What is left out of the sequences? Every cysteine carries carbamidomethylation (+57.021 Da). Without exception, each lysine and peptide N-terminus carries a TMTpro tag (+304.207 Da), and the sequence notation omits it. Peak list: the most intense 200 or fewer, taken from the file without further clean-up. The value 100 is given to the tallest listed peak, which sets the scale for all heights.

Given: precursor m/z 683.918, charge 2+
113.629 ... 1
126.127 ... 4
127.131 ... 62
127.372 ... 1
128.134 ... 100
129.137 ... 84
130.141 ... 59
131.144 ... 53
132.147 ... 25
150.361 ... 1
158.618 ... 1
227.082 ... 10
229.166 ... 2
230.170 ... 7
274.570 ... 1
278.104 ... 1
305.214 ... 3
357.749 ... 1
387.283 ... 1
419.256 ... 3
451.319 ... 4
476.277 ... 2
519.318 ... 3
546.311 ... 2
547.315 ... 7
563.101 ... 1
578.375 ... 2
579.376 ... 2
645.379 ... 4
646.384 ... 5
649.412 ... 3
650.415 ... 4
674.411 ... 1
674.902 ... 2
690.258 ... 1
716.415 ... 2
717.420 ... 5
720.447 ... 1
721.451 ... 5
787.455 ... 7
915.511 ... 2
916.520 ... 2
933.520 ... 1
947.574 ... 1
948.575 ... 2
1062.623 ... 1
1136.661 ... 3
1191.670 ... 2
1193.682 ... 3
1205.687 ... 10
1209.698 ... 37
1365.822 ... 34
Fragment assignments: {"451.32": "y1", "579.38": "y2", "650.42": "y3", "721.45": "y4", "948.58": "y7", "419.26": "b1", "476.28": "b2", "547.32": "b3", "646.38": "b4", "717.42": "b5", "916.52": "b7", "519.32": "a3", "305.21": "whole tag", "126.13": "reporter ion", "127.13": "reporter ion", "128.13": "reporter ion", "129.14": "reporter ion", "130.14": "reporter ion", "131.14": "reporter ion", "132.15": "reporter ion"}
Sequences that fit:
  NGAVAAQK (secure, 99%)
Mods: only the fixed ones
Elemental formula: C47[13C]14H105N13[15N]4O17
Backbone bonds with an ion: 7 of 7
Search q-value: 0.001
Precursor neutral mass: 1365.821 Da
Order not fixed by the main ion series: none

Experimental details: Enzyme used for proteolysis: trypsin. Spectra from Orbitrap Exploris 480. Fragment m/z values are singly charged equivalents where a charge could be assigned, and as recorded otherwise.